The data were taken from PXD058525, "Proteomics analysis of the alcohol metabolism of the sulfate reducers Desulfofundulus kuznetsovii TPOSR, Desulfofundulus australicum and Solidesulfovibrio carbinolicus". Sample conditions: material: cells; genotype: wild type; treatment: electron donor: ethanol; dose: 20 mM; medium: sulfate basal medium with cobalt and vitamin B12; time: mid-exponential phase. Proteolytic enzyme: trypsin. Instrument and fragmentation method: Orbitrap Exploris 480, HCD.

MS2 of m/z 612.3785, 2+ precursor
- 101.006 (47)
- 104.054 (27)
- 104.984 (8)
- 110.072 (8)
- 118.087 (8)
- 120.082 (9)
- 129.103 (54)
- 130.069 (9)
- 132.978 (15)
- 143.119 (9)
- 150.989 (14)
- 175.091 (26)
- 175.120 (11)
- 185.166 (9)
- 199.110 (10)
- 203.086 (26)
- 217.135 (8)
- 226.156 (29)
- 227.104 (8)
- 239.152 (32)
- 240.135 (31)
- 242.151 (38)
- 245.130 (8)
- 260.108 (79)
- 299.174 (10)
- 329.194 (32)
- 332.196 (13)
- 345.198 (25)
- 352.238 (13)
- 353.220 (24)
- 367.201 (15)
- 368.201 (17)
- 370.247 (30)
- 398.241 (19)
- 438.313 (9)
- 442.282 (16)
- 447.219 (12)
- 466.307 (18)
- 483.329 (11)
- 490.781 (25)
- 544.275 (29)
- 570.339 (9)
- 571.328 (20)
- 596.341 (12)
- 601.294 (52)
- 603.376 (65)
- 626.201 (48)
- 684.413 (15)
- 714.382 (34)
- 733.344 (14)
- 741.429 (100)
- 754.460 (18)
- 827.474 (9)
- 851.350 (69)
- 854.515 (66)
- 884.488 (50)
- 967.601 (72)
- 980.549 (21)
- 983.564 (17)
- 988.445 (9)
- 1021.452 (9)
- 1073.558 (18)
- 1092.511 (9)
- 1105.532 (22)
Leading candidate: QKLIGLEIPGR
ID confidence: confident, 99%
Runners-up: -
Formula: C55H98N16O15 | Theoretical neutral mass: 1222.7398 Da | Explained intensity: 35% | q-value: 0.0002 | Protein match: aminomethyltransferase (gcvT, A0A4P6HPX5) | Measured neutral mass: 1222.742 Da | Residues the ladder does not order: Q1-K2, P9-G10
Peaks accounted for:
- 101.006 (47) [unknown]
- 104.054 (27) [unknown]
- 104.984 (8) [unknown]
- 110.072 (8) [unknown]
- 118.087 (8) [unknown]
- 120.082 (9) [unknown]
- 129.103 (54) [unknown]
- 130.069 (9) [unknown]
- 132.978 (15) [unknown]
- 143.119 (9) [unknown]
- 150.989 (14) [unknown]
- 175.091 (26) [unknown]
- 175.120 (11) [y1]
- 185.166 (9) [unknown]
- 199.110 (10) [unknown]
- 203.086 (26) [unknown]
- 217.135 (8) [unknown]
- 226.156 (29) [unknown]
- 227.104 (8) [unknown]
- 239.152 (32) [b2-H2O]
- 240.135 (31) [b2-NH3]
- 242.151 (38) [unknown]
- 245.130 (8) [unknown]
- 260.108 (79) [unknown]
- 299.174 (10) [unknown]
- 329.194 (32) [y3]
- 332.196 (13) [unknown]
- 345.198 (25) [unknown]
- 352.238 (13) [b3-H2O]
- 353.220 (24) [b3-NH3]
- 367.201 (15) [unknown]
- 368.201 (17) [unknown]
- 370.247 (30) [b3]
- 398.241 (19) [unknown]
- 438.313 (9) [unknown]
- 442.282 (16) [y4]
- 447.219 (12) [unknown]
- 466.307 (18) [b4-NH3]
- 483.329 (11) [b4]
- 490.781 (25) [unknown]
- 544.275 (29) [unknown]
- 570.339 (9) [unknown]
- 571.328 (20) [y5]
- 596.341 (12) [unknown]
- 601.294 (52) [unknown]
- 603.376 (65) [parent-H2O(2+)]
- 626.201 (48) [unknown]
- 684.413 (15) [y6]
- 714.382 (34) [unknown]
- 733.344 (14) [unknown]
- 741.429 (100) [y7]
- 754.460 (18) [unknown]
- 827.474 (9) [unknown]
- 851.350 (69) [unknown]
- 854.515 (66) [y8]
- 884.488 (50) [unknown]
- 967.601 (72) [y9]
- 980.549 (21) [unknown]
- 983.564 (17) [unknown]
- 988.445 (9) [unknown]
- 1021.452 (9) [unknown]
- 1073.558 (18) [unknown]
- 1092.511 (9) [unknown]
- 1105.532 (22) [unknown]